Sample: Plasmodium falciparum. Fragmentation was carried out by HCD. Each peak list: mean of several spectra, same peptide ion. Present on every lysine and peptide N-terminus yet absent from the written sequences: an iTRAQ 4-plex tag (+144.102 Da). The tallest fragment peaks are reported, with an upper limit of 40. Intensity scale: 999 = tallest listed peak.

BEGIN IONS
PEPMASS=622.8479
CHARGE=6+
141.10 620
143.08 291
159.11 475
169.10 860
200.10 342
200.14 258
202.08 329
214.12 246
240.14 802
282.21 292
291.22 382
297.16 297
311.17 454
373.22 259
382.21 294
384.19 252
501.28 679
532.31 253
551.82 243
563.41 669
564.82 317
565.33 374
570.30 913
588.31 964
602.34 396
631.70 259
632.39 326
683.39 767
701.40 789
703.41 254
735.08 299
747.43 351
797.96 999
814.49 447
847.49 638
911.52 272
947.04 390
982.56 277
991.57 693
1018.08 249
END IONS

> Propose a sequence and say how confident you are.
1) DIQSLLSNLSVGSAPAAAAQVTTEKPSEDKK (near certain)

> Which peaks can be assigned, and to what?
141.10 AP-CO internal
143.08 AA internal
169.10 AP internal
200.10 AQ internal
202.08 SN internal
214.12 AAA internal
240.14 APA internal
282.21 y2^2
291.22 y1
311.17 APAA internal
373.22 b2
382.21 PAAAA internal
501.28 b3
532.31 y10^3
563.41 y2
565.33 y11^3
570.30 b4-H2O
588.31 b4
631.70 y13^3
632.39 y7^2
683.39 b5-H2O
701.40 b5
735.08 y17^3
747.43 y9^2
797.96 y10^2
814.49 b6
847.49 y11^2
911.52 y12^2
947.04 y13^2
982.56 y14^2
991.57 y6
1018.08 y15^2